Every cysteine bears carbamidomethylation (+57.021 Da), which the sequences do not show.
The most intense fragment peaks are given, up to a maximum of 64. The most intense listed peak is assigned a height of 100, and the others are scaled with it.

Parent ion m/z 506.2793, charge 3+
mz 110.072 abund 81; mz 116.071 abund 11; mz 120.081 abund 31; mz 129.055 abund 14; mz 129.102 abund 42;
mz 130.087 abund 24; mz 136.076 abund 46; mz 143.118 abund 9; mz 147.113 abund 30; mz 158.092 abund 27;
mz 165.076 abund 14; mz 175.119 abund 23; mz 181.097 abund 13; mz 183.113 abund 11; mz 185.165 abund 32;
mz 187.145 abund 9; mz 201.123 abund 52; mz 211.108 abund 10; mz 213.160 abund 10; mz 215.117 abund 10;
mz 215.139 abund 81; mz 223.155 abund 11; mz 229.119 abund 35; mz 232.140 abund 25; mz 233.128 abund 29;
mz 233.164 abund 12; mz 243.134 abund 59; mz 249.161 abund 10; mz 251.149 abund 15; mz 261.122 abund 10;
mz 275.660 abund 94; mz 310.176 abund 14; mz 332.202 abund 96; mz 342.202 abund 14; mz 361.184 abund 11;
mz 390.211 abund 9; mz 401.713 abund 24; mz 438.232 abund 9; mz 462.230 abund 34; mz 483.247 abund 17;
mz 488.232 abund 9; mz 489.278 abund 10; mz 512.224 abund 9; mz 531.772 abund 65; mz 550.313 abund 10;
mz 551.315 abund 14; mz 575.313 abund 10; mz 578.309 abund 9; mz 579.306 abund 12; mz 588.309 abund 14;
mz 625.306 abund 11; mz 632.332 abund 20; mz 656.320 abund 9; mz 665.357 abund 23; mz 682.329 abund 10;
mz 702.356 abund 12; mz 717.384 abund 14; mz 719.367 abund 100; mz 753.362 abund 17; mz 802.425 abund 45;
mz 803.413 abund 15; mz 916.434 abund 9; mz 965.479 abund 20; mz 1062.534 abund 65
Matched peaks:
147.113 y1 +K
310.176 y2 +Y
438.232 y4 +GA
551.315 y5 +L
665.357 y6 +N
802.425 y7 +H
401.713 y7++
965.479 y8 +Y
483.247 y8++
1062.534 y9 +P
531.772 y9++
588.309 y10++ +L
702.356 y12++ +EV
243.134 b2 +IE
342.202 b3 +V
129.102 y1-H2O
130.087 y1-NH3
211.108 y4-NH3++
215.139 a2
185.165 int. VL-CO
201.123 int. EV-CO
213.160 int. VL
229.119 int. EV
233.128 int. PY-CO
261.122 int. PY
512.224 int. PYHN
625.306 int. PYHNL
682.329 int. PYHNLG
110.072 imm(H)
136.076 imm(Y)
Candidates, best first:
#1 IEVLPYHNLGAYK (firm, 99%)
PTMs: none
Formula: C72H109N17O19
Theoretical neutral mass: 1515.8086 Da
Matched intensity: 55%
Protein match: Pyruvate formate-lyase-activating enzyme (pflA, E6MHQ7)
Protein positions: 200-212
Taxon: Pseudoramibacter alactolyticus
Measured neutral mass: 1515.816 Da

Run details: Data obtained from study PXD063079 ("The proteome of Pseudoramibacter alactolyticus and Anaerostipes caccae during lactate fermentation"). The study covers Anaerostipes caccae and Pseudoramibacter alactolyticus. The sample: material: cells; time: mid-exponential phase. Digest: trypsin. Fragmentation was carried out by HCD, with Q Exactive as the instrument.